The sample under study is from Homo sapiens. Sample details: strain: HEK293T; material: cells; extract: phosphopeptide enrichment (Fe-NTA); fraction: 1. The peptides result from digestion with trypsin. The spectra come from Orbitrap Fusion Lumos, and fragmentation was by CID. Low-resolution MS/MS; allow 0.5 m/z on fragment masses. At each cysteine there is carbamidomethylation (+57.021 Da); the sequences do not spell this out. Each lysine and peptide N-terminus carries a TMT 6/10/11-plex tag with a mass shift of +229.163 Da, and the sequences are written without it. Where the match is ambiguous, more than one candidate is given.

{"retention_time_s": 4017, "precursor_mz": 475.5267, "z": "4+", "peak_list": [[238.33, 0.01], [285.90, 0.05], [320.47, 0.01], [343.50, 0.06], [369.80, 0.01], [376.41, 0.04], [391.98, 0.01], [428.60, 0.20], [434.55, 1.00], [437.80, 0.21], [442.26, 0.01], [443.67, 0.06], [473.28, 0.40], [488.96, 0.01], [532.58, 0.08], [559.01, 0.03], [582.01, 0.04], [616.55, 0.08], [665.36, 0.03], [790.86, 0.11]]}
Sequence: VISRPPPSVS[Phospho]PPK - 0.98
Elemental formula: C78[13C]8H146N19[15N]2O24P | Precursor mass error: -1.0 ppm | Cleavages seen: 7 of 12 | Source protein: Lysine-specific demethylase 2B (KDM2B, Q8NHM5) | Residues: 1022-1034 | Protein's organism: Homo sapiens
Ions assigned: 473.28 -> y2; 532.58 -> b8++; 616.55 -> b10-H3PO4++; 343.50 -> b4++; 285.90 -> y3++; 376.41 -> y1; 582.01 -> b9++; 559.01 -> y9-H3PO4++; 442.26 -> b2